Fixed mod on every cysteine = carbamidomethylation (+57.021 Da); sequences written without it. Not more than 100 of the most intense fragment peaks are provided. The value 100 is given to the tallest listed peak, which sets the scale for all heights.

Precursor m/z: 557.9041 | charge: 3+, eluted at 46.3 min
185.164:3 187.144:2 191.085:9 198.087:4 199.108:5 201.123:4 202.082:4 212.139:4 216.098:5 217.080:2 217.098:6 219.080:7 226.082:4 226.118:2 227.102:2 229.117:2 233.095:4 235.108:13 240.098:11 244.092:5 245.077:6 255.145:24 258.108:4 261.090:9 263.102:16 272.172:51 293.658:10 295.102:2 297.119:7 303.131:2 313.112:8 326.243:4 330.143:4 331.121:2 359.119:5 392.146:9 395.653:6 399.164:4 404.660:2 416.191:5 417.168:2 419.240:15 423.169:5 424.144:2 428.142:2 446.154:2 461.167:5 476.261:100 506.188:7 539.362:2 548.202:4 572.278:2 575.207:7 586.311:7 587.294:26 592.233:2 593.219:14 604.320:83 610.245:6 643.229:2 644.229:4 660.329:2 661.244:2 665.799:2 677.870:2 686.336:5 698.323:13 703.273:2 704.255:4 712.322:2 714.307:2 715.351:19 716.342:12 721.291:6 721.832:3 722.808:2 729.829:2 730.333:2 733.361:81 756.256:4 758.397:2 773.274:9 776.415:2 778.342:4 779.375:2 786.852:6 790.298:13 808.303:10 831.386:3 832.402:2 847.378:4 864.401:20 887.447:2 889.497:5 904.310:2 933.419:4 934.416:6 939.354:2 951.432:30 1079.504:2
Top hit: FDENSQSMEQGFPR (confidence 99%)
Modified residues: none | Chemical formula: C70H102N20O26S | Calculated mass: 1670.6995 Da | Intensity explained: 76% | Bonds covered: 11 of 13 | Source protein: Stromelysin-2 (MMP10, P09238) | Residues: 410-423 | Protein's organism: Homo sapiens | Precursor neutral mass: 1670.690 Da
Explained peaks:
476.261  y4
604.320  y5
733.361  y6
272.172  y2
951.432  y8
587.294  y5-NH3
255.145  y2-NH3
864.401  y7
715.351  y6-H2O
263.102  b2
419.240  y3
593.219  b5
790.298  b7-H2O
235.108  a2
716.342  y6-NH3
240.098  int(EQ-H2O)
808.303  b7
392.146  b3
261.090  int(ME)
191.085  int(SM-CO)
219.080  int(SM)
506.188  b4
575.207  b5-H2O
245.077  int(DE)
934.416  y8-NH3
216.098  int(SQ)
244.092  int(EN)
359.119  int(DEN)
933.419  y8-H2O
847.378  y7-NH3
704.255  b6-NH3
198.087  int(SQ-H2O)
226.082  int(EN-H2O)
202.082  int(NS)
330.143  int(NSQ)
233.095  int(ME-CO)
258.108  int(EQ)
446.154  int(DENS)
217.080  int(DE-CO)
303.131  int(SQS)
1079.504  y9
939.354  b8
703.273  b6-H2O

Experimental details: Source species: Homo sapiens. Experimental condition: material: exosomes (extracellular vesicles) from AML blasts; clinical group: acute myeloid leukemia; method: LC-MS/MS, Q Exactive. Proteins were cut into peptides with trypsin. MS/MS fragmentation: HCD.